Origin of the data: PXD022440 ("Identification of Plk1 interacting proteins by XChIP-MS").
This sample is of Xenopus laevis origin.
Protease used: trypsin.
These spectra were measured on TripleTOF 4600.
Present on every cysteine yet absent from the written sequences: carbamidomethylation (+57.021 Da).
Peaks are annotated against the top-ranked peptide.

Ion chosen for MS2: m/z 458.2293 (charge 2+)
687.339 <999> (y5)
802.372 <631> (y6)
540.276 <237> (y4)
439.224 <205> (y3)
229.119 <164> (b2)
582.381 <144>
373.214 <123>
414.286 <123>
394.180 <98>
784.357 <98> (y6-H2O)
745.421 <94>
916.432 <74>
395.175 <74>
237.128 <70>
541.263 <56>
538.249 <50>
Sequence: LDFTYEK 99%
Mods: none; Molecular formula: C43H62N8O14; Bonds covered: 4 of 6; Neutral mass: 914.444 Da; Stretches of unproven order: Y5-K7